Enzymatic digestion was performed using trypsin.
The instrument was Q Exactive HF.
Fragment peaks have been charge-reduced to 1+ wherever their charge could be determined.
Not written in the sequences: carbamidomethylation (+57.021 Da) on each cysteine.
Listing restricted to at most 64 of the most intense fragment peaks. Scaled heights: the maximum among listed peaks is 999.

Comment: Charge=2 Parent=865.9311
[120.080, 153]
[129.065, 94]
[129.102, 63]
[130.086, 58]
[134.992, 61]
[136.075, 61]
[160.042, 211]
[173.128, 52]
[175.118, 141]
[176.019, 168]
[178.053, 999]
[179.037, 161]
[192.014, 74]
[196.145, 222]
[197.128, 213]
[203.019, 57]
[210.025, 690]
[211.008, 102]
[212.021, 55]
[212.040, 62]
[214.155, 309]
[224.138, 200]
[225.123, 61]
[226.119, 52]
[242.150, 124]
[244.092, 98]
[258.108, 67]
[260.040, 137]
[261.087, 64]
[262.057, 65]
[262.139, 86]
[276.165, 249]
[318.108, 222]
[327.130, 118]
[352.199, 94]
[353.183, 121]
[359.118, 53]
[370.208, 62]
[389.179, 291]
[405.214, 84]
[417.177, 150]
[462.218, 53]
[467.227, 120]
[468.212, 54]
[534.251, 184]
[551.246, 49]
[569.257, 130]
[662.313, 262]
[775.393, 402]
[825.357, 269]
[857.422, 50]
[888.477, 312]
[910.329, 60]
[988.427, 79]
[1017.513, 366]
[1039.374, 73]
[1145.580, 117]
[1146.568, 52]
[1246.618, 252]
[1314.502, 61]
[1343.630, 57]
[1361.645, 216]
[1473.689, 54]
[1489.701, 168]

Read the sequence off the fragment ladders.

Converting the precursor at m/z 865.9311 (2+) to neutral mass gives 1729.848 Da.

The y series is read from the C-terminus and starts from water plus a proton (19.018):
y1 175.118: +156.100 = R
y2 276.165: +101.047 = T
y3 405.214: +129.049 = E
y4 534.251: +129.037 = E
y5 662.313: +128.062 = Q
y6 775.393: +113.080 = L/I
y7 888.477: +113.084 = L/I
y8 1017.513: +129.036 = E
y9 1145.580: +128.067 = Q
y10 1246.618: +101.038 = T
y11 1361.645: +115.027 = D
y12 1489.701: +128.056 = Q
The whole peptide (MH+) lies 241.15 above the last y ion, matching possibly L/I + Q (order not shown)

We read the b series from the N-terminus, starting from a proton (1.007):
b2 242.150: +241.143 = possibly L/I + Q (order not shown)
b3 370.208: +128.058 = Q

Reading, N- to C-terminus: <gap 241.143>QDTQELLQEETR (unresolved stretches are given as masses). Mass does not tell L from I, so L stands for either.

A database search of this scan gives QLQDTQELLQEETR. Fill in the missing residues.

Gap 241.143 -> QL (241.143)
Its calculated mass is 1729.848 Da, and the precursor gives 1729.848.

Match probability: 99%
Ions assigned:
mz,ion
175.118,y1
214.155,a2
224.138,b2-H2O
225.123,b2-NH3
242.150,b2
244.092,internal QD
258.108,internal QE
276.165,y2
352.199,b3-H2O
353.183,b3-NH3
370.208,b3
405.214,y3
467.227,b4-H2O
468.212,b4-NH3
534.251,y4
569.257,b5-NH3
662.313,y5
775.393,y6
857.422,precursor-NH3^2
888.477,y7
1017.513,y8
1145.580,y9
1246.618,y10
1343.630,y11-H2O
1361.645,y11
1489.701,y12